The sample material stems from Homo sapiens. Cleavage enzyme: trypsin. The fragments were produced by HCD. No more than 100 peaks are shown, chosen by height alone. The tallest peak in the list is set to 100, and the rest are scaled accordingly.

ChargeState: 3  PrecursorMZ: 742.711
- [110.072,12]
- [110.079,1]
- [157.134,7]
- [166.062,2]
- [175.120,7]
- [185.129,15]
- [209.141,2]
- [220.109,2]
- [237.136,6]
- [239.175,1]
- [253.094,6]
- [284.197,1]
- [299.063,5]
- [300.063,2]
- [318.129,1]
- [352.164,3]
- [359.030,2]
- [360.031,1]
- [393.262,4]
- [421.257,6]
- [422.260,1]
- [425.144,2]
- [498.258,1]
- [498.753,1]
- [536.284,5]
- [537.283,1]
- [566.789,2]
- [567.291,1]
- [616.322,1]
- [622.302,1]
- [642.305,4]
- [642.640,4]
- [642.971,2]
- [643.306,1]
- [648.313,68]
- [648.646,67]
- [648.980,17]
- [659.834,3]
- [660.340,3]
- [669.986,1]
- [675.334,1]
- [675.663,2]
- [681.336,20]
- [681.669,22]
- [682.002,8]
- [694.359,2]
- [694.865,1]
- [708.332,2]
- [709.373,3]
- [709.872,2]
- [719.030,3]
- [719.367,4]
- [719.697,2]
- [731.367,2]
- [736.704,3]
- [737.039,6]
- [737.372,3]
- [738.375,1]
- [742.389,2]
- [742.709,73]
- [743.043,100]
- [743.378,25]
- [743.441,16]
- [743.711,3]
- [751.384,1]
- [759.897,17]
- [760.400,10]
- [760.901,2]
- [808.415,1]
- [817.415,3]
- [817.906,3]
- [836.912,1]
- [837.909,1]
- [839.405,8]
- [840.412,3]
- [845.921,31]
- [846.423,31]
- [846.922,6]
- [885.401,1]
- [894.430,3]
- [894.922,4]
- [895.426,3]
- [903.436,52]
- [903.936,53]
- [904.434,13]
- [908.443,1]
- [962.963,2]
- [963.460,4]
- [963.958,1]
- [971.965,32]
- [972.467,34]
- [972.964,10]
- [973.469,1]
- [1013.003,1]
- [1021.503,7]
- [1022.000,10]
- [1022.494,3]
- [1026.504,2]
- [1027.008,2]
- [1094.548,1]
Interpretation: ALVHDGDTVSVHRPGFYAER, 0.99
Modified residues: none | Monoisotopic mass: 2225.0978 Da | Measured neutral mass: 2225.111 Da
Peak identities: y1+ 175.120, y7+ 839.405, y8++ 498.258, y9++ 566.789, y10++ 616.322, y11++ 659.834, y12++ 709.373, y13++ 759.897, y14++ 817.415, y15++ 845.921, y16++ 903.436, y17++ 971.965, y17+++ 648.313, y18++ 1021.503, y18+++ 681.336, y19+++ 719.030, b2+ 185.129, b3+ 284.197, b4+ 421.257, b5+ 536.284, b7+ 708.332, b9+ 908.443, b11+ 1094.548, b13++ 694.359, b19++ 1026.504, y13-NH3++ 751.384, y15-H2O++ 836.912, y16-H2O++ 894.430, y16-NH3++ 894.922, y17-H2O++ 962.963, y17-NH3++ 963.460, a2+ 157.134, a4+ 393.262, parent-H2O+++ 736.704, parent-NH3+++ 737.039, parent+++ 742.709, int(VH-CO) 209.141, int(VH) 237.136, int(HD) 253.094, int(VHD) 352.164, int(HDGD) 425.144, imm. H 110.072, b4+ isotope 422.260, b5+ isotope 537.283, y9++ isotope 567.291, y17+++ isotope 648.646, y17+++ 2nd isotope 648.980, y11++ isotope 660.340, y18+++ isotope 681.669, y18+++ 2nd isotope 682.002, b13++ isotope 694.865, y12++ isotope 709.872, y19+++ isotope 719.367, y19+++ 2nd isotope 719.697, parent-NH3+++ isotope 737.372, parent+++ isotope 743.043, parent+++ 2nd isotope 743.378, parent+++ 3rd isotope 743.711, y13++ isotope 760.400, y13++ 2nd isotope 760.901, y7+ isotope 840.412, y15++ isotope 846.423, y15++ 2nd isotope 846.922, y16-NH3++ isotope 895.426, y16++ isotope 903.936, y16++ 2nd isotope 904.434, y17-NH3++ isotope 963.958, y17++ isotope 972.467, y17++ 2nd isotope 972.964, y17++ 3rd isotope 973.469, y18++ isotope 1022.000, y18++ 2nd isotope 1022.494, b19++ isotope 1027.008